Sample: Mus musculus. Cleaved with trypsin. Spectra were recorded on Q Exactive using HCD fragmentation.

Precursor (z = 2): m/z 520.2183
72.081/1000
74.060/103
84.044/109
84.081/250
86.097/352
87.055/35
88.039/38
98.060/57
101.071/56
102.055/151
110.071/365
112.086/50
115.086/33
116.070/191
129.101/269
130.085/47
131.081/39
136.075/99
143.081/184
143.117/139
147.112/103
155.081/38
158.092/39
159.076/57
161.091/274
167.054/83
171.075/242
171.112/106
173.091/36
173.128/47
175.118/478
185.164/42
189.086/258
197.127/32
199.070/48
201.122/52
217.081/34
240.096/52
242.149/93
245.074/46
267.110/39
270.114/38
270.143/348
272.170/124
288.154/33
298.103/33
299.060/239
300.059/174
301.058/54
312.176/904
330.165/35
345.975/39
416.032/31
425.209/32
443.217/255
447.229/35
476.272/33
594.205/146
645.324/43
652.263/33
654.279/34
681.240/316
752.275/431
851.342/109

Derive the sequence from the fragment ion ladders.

Neutral precursor mass: 1038.422 Da, from m/z 520.2183 at charge 2+.

Here is the y series, read from the C-terminus and starting from water plus a proton (19.018):
y1 175.118: +156.100 = R
y2 312.176: +137.058 = H
y3 443.217: +131.041 = M
y4 594.205: +150.988 = C(+47.98)
y5 681.240: +87.035 = S
y6 752.275: +71.035 = A
y7 851.342: +99.067 = V
Delta (MH+ - last y): 188.09 = a gap that could be S + T

b ladder as read from the N-terminus, with a proton (1.007) as the base:
b2 189.086: +188.079 = a gap that could be G + M, or S + T
b3 288.154: +99.068 = V

Sequence with mass gaps: [188.079]VASC[+47.9847]MHR.

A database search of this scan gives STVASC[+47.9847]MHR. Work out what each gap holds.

Gap 188.079 -> ST (188.080)
Total: 1038.422 Da calculated, 1038.422 Da from the precursor.

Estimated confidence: very likely
Explained peaks: 72.08 is Imm-V | 74.06 is Imm-T | 110.07 is Imm-H | 112.09 is Imm-R-NH3 | 131.08 is int AS-CO | 143.12 is int VA-CO | 158.09 is y(1)-NH3 | 159.08 is int AS | 161.09 is a(2) | 171.08 is b(2)-H2O | 171.11 is int VA | 173.13 is int TV-CO | 175.12 is y(1) | 189.09 is b(2) | 201.12 is int TV | 270.14 is b(3)-H2O | 288.15 is b(3) | 312.18 is y(2) | 425.21 is y(3)-H2O | 443.22 is y(3) | 594.21 is y(4) | 681.24 is y(5) | 752.28 is y(6) | 851.34 is y(7)